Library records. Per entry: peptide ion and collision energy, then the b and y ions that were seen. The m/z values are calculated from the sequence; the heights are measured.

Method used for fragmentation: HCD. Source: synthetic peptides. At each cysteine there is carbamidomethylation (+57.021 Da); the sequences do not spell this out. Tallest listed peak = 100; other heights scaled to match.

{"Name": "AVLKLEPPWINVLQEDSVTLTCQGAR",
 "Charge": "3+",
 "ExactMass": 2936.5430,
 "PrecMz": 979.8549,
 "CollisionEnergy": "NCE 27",
 "mz": [171.113, 175.119, 246.156, 284.197, 303.178, 376.239, 412.292, 424.766, 431.236, 517.805, 525.376, 574.347, 591.267, 631.369, 654.419, 680.903, 692.314, 732.841, 737.445, 751.471, 789.383, 801.474, 805.398, 865.996, 906.446, 923.509, 967.025, 1005.515, 1016.559, 1034.603, 1067.083, 1092.547, 1123.625, 1142.573, 1147.687, 1174.149, 1207.574, 1261.730, 1336.616, 1346.704, 1360.799, 1464.675, 1473.883, 1577.759, 1601.941, 1676.827, 1790.870],
 "int": [6, 8, 3, 3, 15, 3, 3, 5, 10, 10, 8, 15, 35, 29, 94, 45, 73, 3, 8, 10, 5, 6, 37, 8, 100, 5, 8, 21, 6, 26, 6, 24, 3, 29, 24, 2, 29, 11, 34, 2, 15, 27, 10, 15, 2, 2, 3],
 "ann": ["b2", "y1", "y2", "b3", "y3", "b7++", "b4", "b8++", "y4", "b9++", "b5", "b10++", "y5", "b11++", "b6", "b12++", "y6", "y13++", "b13++", "b7", "y14++", "b14++", "y7", "b15++", "y8", "b16++", "b17++", "y9", "b18++", "b9", "b19++", "y10", "b20++", "y20++", "b10", "b21++", "y11", "b11", "y12", "b24++", "b12", "y13", "b13", "y14", "b14", "y15", "y16"]}

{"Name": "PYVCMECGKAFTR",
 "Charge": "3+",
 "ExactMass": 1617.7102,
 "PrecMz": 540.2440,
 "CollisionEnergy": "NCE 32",
 "mz": [175.119, 261.123, 276.167, 311.687, 340.198, 360.192, 420.213, 423.235, 484.735, 494.272, 520.222, 550.255, 622.367, 630.270, 651.263, 679.389, 679.804, 761.336, 780.305, 839.419, 968.462, 1099.502, 1259.533],
 "int": [11, 47, 8, 2, 3, 9, 15, 14, 8, 37, 8, 20, 6, 100, 4, 27, 76, 49, 3, 32, 29, 26, 17],
 "ann": ["y1", "b2", "y2", "y5++", "y6++", "b3", "y7++", "y3", "y8++", "y4", "b4", "y9++", "y5", "y10++", "b5", "y6", "y11++", "y12++", "b6", "y7", "y8", "y9", "y10"]}

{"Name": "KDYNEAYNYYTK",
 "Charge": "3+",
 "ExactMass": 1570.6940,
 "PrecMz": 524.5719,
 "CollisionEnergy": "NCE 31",
 "mz": [147.113, 244.129, 248.160, 261.121, 325.643, 407.193, 411.224, 426.200, 521.235, 574.287, 650.278, 688.330, 721.315, 722.307, 851.393, 884.378, 922.430, 998.421],
 "int": [15, 10, 39, 2, 11, 15, 48, 8, 31, 49, 95, 82, 59, 20, 100, 8, 15, 5],
 "ann": ["y1", "b2", "y2", "b4++", "b5++", "b3", "y3", "y6++", "b4", "y4", "b5", "y5", "b6", "y11++", "y6", "b7", "y7", "b8"]}

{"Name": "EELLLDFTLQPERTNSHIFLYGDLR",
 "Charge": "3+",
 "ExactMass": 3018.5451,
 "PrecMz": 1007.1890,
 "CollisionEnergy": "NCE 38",
 "mz": [175.119, 259.092, 288.203, 372.177, 460.251, 485.261, 623.315, 736.399, 796.421, 883.467, 909.468, 996.551, 1030.040, 1080.563, 1133.610, 1154.098, 1211.611, 1268.153, 1334.685, 1435.733],
 "int": [24, 69, 100, 31, 4, 5, 5, 4, 6, 9, 10, 6, 4, 4, 3, 10, 10, 8, 2, 4],
 "ann": ["y1", "b2", "y2", "b3", "y4", "b4", "y5", "y6", "y13++", "y7", "y15++", "y8", "y17++", "y18++", "y9", "y19++", "y20++", "y21++", "y11", "y12"]}

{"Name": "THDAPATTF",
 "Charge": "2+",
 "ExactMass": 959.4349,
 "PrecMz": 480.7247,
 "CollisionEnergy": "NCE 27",
 "mz": [166.086, 239.114, 267.134, 354.141, 425.178, 522.231, 593.268, 694.315, 795.363],
 "int": [100, 22, 65, 8, 38, 6, 38, 35, 42],
 "ann": ["y1", "b2", "y2", "b3", "b4", "b5", "b6", "b7", "b8"]}

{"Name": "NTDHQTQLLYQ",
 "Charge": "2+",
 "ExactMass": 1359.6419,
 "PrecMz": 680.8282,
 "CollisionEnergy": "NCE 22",
 "mz": [147.076, 310.140, 413.178, 423.224, 469.720, 526.262, 536.308, 607.794, 697.290, 825.349, 938.433, 1051.517, 1214.580],
 "int": [45, 83, 3, 10, 20, 23, 3, 10, 3, 12, 39, 100, 42],
 "ann": ["y1", "y2", "b7++", "y3", "b8++", "b9++", "y4", "b10++", "b6", "b7", "b8", "b9", "b10"]}

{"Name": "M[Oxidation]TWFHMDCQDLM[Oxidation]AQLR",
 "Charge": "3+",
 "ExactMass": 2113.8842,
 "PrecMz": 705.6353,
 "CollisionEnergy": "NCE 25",
 "mz": [175.119, 249.090, 288.203, 317.671, 374.213, 416.262, 435.170, 487.299, 495.755, 563.201, 627.230, 634.334, 684.744, 698.805, 719.297, 741.286, 747.418, 767.334, 814.804, 840.868, 850.322, 862.445, 933.908, 965.364, 984.432, 990.504, 1125.395, 1253.454, 1368.481, 1481.565],
 "int": [16, 28, 20, 8, 28, 24, 8, 72, 8, 12, 12, 96, 100, 8, 8, 16, 56, 32, 12, 32, 8, 68, 72, 20, 16, 16, 16, 4, 24, 4],
 "ann": ["y1", "b2", "y2", "y5++", "y6++", "y3", "b3", "y4", "y8++", "b8++", "b9++", "y5", "b10++", "y11++", "b5", "b11++", "y6", "y12++", "b12++", "y13++", "b13++", "y7", "y14++", "b7", "y15++", "y8", "b8", "b9", "b10", "b11"]}

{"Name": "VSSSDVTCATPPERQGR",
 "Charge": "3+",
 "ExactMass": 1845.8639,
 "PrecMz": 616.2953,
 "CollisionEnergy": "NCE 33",
 "mz": [175.119, 187.108, 360.199, 361.172, 420.228, 470.752, 476.199, 506.270, 516.300, 586.285, 636.809, 686.344, 743.857, 744.343, 787.373, 830.889, 839.448, 874.405],
 "int": [3, 17, 1, 2, 13, 5, 3, 8, 3, 22, 61, 47, 32, 19, 36, 100, 6, 86],
 "ann": ["y1", "b2", "y3", "b4", "y7++", "y8++", "b5", "y9++", "y4", "y10++", "y11++", "y12++", "y13++", "b14++", "y14++", "y15++", "y7", "y16++"]}